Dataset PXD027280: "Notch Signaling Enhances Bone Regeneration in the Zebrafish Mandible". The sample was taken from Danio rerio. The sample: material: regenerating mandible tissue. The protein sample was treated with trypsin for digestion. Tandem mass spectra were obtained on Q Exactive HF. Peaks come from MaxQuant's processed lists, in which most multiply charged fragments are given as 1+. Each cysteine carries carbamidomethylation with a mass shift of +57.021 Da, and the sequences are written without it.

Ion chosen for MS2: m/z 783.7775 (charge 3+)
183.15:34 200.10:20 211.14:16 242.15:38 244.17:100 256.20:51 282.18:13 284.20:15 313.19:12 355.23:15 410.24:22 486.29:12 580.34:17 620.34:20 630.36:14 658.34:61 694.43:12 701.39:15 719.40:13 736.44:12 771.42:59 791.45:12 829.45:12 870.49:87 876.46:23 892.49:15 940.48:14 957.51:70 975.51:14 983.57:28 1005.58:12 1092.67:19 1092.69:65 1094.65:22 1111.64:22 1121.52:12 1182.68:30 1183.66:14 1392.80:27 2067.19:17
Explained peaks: y2 244.17, y8 870.49, b8 957.51, y6 658.34, y7 771.42, b2 242.15, int. PI-CO 183.15, y11 1182.68, y9 983.57, y13 1392.80, y10 1111.64, int. QPIA 410.24, int. QA 200.10, int. PI 211.14, b6 701.39, b3 355.23, b5 630.36, b8-NH3 940.48, int. PIA 282.18, b7 829.45, y4 486.29, int. IAQ 313.19
Rank 1: LQLFQAQQPIAQIVLGDLEPK
Posterior probability: 99%
Modifications: none
Chemical formula: C108H177N27O31
Calculated monoisotopic mass: 2348.3104 Da
Matched intensity: 66%
Bond coverage: 14 of 20
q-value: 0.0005